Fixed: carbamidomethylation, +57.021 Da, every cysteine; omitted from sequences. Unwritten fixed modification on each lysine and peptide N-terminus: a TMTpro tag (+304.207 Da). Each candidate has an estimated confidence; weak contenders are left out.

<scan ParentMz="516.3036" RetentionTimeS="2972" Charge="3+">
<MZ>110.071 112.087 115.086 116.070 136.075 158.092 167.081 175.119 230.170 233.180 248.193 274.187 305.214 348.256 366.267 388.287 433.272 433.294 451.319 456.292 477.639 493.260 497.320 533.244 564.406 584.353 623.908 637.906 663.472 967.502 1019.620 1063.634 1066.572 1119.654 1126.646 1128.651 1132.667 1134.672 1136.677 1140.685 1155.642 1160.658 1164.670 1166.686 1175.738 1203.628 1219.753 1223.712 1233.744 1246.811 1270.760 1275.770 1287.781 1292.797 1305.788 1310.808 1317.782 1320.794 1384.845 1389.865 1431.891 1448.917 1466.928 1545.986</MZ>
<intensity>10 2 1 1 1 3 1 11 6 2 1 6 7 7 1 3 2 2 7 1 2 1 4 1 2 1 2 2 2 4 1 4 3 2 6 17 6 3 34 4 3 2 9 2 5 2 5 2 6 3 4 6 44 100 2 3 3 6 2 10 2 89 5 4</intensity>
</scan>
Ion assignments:
m/z 175.119: y1
m/z 274.187: y2
m/z 433.272: b1
m/z 433.294: b2++
m/z 497.320: b3++
m/z 158.092: y1-NH3
m/z 456.292: y4-H3PO4
m/z 584.353: y5-H3PO4
m/z 1175.738: b5-H3PO4
m/z 637.906: b6-H3PO4++
m/z 112.087: immonium R-NH3
m/z 305.214: tag ion
Sequence: QKQIS[Phospho]VR [fairly confident]
Mass error: +0.0 ppm
Protein match: Glycogen phosphorylase, brain form (Pygb, P53534)
Protein positions: 11-17
Precursor neutral mass: 1545.889 Da

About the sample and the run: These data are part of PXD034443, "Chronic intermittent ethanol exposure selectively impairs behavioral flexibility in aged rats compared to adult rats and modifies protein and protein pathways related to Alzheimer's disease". The analysed material came from Rattus norvegicus. Proteolysis: trypsin. The measurements were made on Q Exactive HF.